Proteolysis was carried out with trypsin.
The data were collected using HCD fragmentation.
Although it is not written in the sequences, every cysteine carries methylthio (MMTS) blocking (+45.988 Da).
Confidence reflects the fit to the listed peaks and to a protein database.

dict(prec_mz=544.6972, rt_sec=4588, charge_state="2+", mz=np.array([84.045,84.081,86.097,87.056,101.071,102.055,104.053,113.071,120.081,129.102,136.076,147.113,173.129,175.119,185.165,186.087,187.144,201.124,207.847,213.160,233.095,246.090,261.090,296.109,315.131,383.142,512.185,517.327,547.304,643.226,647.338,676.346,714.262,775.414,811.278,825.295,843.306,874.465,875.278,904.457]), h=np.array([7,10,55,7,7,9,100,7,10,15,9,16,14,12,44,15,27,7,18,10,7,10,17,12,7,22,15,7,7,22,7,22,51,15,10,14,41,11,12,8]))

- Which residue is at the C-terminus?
  Lysine, K.

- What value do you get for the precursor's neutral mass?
  Applying (m/z − 1.00728) × 2 yields 1087.380 Da.

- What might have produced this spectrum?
  1. GGMEAMESCK (99%)

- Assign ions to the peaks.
  104.05 imm(M), 714.26 y6, 843.31 y7, 643.23 y5, 383.14 y3, 261.09 int(ME), 147.11 y1, 129.10 y1-H2O, 512.19 y4, 825.30 y7-H2O, 296.11 y2, 246.09 b3, 84.08 imm(K-NH3), 102.06 imm(E), 87.06 a2, 233.10 int(ME-CO), 84.05 imm(E-H2O)